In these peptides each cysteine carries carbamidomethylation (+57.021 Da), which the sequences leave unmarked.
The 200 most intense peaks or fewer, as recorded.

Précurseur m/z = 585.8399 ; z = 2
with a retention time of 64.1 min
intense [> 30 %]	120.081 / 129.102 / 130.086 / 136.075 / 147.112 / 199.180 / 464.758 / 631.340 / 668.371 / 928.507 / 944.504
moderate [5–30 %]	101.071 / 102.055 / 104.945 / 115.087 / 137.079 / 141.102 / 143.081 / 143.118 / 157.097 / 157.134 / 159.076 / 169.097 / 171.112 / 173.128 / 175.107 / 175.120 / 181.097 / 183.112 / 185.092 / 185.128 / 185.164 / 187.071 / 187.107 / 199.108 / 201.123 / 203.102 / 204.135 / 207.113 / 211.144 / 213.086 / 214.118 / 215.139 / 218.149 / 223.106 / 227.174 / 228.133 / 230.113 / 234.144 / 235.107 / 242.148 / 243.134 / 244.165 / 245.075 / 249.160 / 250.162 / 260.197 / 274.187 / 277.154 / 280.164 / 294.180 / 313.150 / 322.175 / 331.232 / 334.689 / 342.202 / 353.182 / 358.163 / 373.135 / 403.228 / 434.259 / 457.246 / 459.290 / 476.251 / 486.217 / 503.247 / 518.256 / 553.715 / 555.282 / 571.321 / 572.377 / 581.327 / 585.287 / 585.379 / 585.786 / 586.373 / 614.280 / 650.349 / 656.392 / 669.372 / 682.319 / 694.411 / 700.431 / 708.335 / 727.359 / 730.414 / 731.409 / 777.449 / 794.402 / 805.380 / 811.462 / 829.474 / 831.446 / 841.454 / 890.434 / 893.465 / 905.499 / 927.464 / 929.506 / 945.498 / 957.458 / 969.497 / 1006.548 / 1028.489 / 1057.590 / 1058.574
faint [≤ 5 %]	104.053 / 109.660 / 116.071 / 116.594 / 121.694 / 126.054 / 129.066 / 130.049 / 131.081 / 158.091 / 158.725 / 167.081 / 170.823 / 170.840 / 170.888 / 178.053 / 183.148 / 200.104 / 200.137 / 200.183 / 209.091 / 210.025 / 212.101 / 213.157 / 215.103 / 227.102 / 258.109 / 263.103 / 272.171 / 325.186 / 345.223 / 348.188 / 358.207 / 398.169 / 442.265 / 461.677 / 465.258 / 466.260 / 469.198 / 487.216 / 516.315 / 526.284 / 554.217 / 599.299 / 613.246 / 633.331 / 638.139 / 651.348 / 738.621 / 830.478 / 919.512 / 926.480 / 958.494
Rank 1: ILDEQLQIAK - firm
Modified residues: none
Monoisotopic mass: 1169.6656 Da
Mass error: -0.3 ppm
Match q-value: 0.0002
Protein's organism: Marchantia polymorpha
Measured neutral mass: 1169.665 Da
Order not fixed by the main ion series: none
Ion assignments:
ion	m/z
Q immonium	101.07
E immonium	102.06
y1-H2O	129.10
y1-NH3	130.09
y1	147.11
a2	199.18
y2-H2O	200.14
a2 iso1	200.18
y2-NH3	201.12
y2	218.15
b2	227.17
y3	331.23
b3	342.20
DEQ internal	373.14
y4-NH3	442.27
y4	459.29
LDEQ internal	486.22
y5	572.38
b5	599.30
y6	700.43
y7-H2O	811.46
y7	829.47
y7 iso1	830.48
y8	944.50
b9-H2O	1006.55
y9	1057.59

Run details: The origin of the sample is Marchantia polymorpha. Conditions of this sample: run type: fraction series; material: thallus with rhizoids; pooled conditions: Tak-1, Tak-2, Mpfer-1, Mpmri-1; extract: strong cation exchange fractionation; fraction: SCX fraction 5. Digest: trypsin. The peptide ions were fragmented by HCD; the mass spectrometer was Q Exactive Plus.